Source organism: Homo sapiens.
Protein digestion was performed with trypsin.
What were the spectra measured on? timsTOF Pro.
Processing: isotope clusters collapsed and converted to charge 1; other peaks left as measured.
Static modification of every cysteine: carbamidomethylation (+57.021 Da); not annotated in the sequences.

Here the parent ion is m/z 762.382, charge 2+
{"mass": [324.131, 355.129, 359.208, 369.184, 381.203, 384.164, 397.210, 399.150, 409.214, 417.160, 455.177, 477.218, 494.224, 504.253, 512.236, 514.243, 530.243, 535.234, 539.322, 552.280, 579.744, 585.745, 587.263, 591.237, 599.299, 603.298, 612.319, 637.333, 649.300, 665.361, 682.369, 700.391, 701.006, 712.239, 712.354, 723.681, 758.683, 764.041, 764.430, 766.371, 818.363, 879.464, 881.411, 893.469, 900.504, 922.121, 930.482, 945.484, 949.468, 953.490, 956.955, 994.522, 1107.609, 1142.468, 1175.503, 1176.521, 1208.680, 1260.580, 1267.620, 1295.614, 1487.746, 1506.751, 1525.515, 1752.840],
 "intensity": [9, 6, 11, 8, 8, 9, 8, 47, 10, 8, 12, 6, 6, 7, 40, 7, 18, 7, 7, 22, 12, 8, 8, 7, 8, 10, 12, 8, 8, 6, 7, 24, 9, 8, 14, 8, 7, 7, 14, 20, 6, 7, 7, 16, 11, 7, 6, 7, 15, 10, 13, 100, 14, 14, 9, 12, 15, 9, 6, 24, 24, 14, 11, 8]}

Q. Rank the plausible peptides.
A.
1) EGETITEVIHGEPI (high)

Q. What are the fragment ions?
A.
ion	m/z
int. HGE	324.131
y4-H2O+	397.210
b4-H2O+	399.150
b4+	417.160
b5-H2O+	512.236
b5+	530.243
y5+	552.280
y6+	665.361
y7+	764.430
y8+	893.469
y9+	994.522
y10+	1107.609
a12+	1267.620
b12+	1295.614

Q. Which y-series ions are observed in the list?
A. y5, y6, y7, y8, y9 and y10.

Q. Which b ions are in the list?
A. b4, b5 and b12.

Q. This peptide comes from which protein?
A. Periostin (POSTN, Q15063), residues 716 to 729.

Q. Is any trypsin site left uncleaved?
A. Zero.